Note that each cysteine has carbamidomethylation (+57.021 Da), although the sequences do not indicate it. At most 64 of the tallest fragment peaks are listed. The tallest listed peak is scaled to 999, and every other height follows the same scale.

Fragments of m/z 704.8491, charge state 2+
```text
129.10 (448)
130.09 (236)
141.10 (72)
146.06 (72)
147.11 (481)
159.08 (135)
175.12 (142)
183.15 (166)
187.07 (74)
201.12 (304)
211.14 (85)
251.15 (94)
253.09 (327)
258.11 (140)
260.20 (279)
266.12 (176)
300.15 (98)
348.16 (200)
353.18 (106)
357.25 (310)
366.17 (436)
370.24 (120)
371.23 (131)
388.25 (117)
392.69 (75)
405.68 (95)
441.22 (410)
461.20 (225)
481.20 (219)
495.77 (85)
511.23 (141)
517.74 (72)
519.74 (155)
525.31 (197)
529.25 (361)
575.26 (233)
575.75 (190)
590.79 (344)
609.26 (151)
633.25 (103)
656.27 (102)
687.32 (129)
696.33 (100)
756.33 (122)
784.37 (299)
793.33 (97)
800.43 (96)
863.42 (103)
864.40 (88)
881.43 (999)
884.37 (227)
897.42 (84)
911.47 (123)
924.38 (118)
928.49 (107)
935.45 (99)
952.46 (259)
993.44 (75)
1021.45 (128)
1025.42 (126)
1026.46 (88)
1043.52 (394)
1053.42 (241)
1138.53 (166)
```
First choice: DLHDQFQHQLK - very high
Elemental formula: C62H93N19O19
Calculated mass: 1407.6895 Da
Explained intensity: 41%
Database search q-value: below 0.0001
Source protein: Vacuolar protein sorting-associated protein 11 homolog (Vps11, Q91W86)
Location: 879-889
Protein's organism: Mus musculus
Precursor neutral mass: 1407.684 Da
Interpreted peaks: 147.11: y1, 129.10: y1-H2O, 366.17: b3, 1043.52: y8, 590.79: y9^2+, 201.12: a2, 260.20: y2, 130.09: y1-NH3, 575.26: b9^2+, 481.20: b4, 348.16: b3-H2O, 525.31: y4, 609.26: b5, 511.23: b8^2+, 1021.45: b8, 911.47: y7-NH3, 756.33: b6, 370.24: y3-H2O, 388.25: y3, 928.49: y7, 696.33: precursor-NH3^2+, 800.43: y6

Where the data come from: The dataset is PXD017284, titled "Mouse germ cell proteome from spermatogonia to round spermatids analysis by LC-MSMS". The sample is from Mus musculus. Sample conditions: material: male germ cells; fraction: fraction 1. Digestion of the proteins employed trypsin. Acquisition: HCD on Q Exactive HF.